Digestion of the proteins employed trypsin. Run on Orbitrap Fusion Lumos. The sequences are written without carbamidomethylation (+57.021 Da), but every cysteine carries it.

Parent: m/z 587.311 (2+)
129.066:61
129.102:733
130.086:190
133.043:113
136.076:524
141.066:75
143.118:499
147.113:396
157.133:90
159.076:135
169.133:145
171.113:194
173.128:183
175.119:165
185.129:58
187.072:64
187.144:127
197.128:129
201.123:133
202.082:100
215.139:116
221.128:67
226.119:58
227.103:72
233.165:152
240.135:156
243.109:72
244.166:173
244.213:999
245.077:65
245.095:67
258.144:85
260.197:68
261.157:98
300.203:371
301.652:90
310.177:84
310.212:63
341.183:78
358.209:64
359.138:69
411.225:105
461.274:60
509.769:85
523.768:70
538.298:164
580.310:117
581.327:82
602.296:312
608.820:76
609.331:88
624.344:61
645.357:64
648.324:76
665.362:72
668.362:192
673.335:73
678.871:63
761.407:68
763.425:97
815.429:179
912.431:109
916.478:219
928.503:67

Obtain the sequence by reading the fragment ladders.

At charge 2+, a precursor m/z of 587.311 gives a neutral mass of 1172.607 Da.

y ladder as read from the C-terminus, with water plus a proton (19.018) as the base:
y1 147.113: +128.095 = K
y2 310.177: +163.064 = Y
y3 411.225: +101.048 = T
y5 581.327: +170.102 = a mass that would fit A + V, or G + L/I
y6 668.362: +87.035 = S
y7 815.429: +147.067 = F
y8 916.478: +101.049 = T
Whole peptide (MH+) minus the last y ion: 257.14 = a mass that would fit E + K, or R + T

The b-ion series, read from the N-terminus, with a start of 1.007 (one proton):
b2 159.076: +158.069 = a mass that would fit A + S, or G + T
b3 258.144: +99.068 = V

Result: (158.069 Da)VTFS(170.102 Da)TYK, incomplete where a mass is shown.

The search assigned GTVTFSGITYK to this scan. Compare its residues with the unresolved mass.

GT weighs 158.069, for the gap of 158.069.
GI weighs 170.106, for the gap of 170.102.
Calculated mass 1172.608 Da; observed 1172.607 Da.

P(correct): 0.99
Peak annotations: y1-18 at 129.102, y1-17 at 130.086, Y immonium at 136.076, b2-18 at 141.066, y1 at 147.113, b2 at 159.076, b3-18 at 240.135, b3 at 258.144, y2 at 310.177, b4-18 at 341.183, y3 at 411.225, y5 at 581.327, y6 at 668.362, y7 at 815.429, y8 at 916.478